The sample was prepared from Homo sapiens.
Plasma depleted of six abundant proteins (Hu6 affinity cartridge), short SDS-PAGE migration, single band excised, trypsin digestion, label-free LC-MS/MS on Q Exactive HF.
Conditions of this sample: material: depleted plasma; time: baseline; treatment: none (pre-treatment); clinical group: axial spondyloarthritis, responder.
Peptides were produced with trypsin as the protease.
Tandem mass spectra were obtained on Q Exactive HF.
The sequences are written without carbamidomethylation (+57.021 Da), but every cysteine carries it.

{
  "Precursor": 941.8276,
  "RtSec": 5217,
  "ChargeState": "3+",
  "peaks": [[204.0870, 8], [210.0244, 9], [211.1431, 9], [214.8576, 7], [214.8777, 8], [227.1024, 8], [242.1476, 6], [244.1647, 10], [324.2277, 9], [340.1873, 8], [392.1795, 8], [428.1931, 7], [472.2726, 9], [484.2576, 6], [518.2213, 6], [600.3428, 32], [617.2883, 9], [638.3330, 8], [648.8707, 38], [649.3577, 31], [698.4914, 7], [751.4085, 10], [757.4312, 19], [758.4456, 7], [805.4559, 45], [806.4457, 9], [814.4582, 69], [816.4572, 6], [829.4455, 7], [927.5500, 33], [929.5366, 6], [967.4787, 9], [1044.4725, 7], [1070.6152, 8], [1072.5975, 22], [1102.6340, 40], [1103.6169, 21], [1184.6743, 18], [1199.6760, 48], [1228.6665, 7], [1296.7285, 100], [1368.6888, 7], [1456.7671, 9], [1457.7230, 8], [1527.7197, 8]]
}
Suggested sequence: W(+3.99)SPELPVCAPIICPPPSIPTFATLR
Posterior probability: 0.35
Fragment matches: 211.14 is int(LP), 227.10 is int(PE), 324.23 is int(PII), 340.19 is int(PEL), 428.19 is int(PVCA), 484.26 is int(PIIC), 600.34 is y11²⁺, 617.29 is b5, 638.33 is int(PVCAPI), 648.87 is y12²⁺, 805.46 is y7, 1044.47 is b9, 1102.63 is y10, 1199.68 is y11, 1296.73 is y12, 1456.77 is y13, 1527.72 is b13